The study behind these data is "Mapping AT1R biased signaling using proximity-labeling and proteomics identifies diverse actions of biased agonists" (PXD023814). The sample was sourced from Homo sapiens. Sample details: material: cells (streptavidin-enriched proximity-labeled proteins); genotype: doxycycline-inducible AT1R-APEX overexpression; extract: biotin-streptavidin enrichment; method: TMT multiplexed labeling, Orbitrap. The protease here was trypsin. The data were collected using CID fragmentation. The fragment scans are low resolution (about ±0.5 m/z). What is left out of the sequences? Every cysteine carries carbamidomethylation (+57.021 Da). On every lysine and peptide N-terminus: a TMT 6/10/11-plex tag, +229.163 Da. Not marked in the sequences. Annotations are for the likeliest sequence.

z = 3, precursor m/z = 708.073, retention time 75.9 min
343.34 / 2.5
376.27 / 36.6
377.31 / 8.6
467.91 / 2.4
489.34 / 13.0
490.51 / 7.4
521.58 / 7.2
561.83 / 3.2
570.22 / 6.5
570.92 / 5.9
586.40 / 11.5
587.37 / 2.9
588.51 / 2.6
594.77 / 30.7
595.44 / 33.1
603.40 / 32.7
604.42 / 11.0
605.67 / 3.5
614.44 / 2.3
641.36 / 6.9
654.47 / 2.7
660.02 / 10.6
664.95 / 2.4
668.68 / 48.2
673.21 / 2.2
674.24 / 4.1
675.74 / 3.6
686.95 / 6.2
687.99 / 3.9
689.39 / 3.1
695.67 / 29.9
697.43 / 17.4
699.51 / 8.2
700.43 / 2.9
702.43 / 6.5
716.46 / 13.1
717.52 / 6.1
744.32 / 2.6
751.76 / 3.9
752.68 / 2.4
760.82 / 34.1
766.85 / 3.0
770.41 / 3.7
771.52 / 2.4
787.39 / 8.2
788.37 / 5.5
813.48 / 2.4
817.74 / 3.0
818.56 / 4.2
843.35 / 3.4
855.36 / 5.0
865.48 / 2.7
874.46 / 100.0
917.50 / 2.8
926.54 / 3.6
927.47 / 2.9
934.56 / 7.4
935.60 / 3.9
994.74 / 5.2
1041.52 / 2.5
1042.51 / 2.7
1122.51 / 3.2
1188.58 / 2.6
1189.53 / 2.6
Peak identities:
m/z 874.46: b14(2+)
m/z 668.68: b10(2+)
m/z 376.27: y1
m/z 760.82: b12(2+)
m/z 603.40: y3
m/z 594.77: b9(2+)
m/z 716.46: y4
m/z 489.34: y2
m/z 586.40: y3-17
m/z 604.42: y3 isotope
m/z 377.31: y1 isotope
m/z 699.51: y4-17
m/z 787.39: y5 or y12-18(2+)
m/z 934.56: y6
m/z 702.43: b5
m/z 717.52: y4 isotope
m/z 935.60: y6 isotope
m/z 587.37: y3-17 isotope
m/z 700.43: y4-17 isotope
m/z 917.50: y6-17
m/z 1188.58: b9
m/z 343.34: b1
m/z 1041.52: b8
Suggested sequence: ITSGNPQNFFAINIK, 99%
Mods: only the fixed ones
Elemental formula: C92[13C]8H158N22[15N]2O26
Monoisotopic mass: 2121.1988 Da
Bonds covered: 9 of 14
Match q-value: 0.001
Order not shown by the fragments: T2-N5, P6-N8